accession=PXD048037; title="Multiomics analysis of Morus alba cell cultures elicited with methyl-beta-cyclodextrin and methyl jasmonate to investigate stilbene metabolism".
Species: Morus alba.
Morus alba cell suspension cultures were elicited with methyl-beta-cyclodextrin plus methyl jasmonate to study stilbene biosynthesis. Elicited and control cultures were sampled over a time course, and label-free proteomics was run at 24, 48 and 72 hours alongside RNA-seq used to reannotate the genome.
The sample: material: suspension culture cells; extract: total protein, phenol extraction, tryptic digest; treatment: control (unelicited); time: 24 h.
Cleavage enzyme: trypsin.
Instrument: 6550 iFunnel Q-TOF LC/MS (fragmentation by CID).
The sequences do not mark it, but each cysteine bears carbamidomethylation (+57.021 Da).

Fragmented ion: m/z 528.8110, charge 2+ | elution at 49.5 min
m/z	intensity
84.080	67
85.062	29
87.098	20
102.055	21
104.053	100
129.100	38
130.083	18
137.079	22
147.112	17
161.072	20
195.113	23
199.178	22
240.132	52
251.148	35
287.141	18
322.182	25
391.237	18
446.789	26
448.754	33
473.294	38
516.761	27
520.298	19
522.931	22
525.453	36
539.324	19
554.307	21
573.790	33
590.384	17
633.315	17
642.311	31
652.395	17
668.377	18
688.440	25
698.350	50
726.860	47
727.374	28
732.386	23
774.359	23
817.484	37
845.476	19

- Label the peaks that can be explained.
  y1 at 147.112; y3 at 391.237; y6 at 688.440; y7 at 817.484; y8^2 at 473.294; b2 at 240.132; y1-18 at 129.100; precursor-17^2 at 520.298; immonium K-17 at 84.080; immonium E at 102.055; immonium M at 104.053

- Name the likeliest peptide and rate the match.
  (pyro)-QKEVVVLMK 99%

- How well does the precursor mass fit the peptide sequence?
  The calculated m/z equals 528.8097; accordingly, the error equals +2.4 ppm.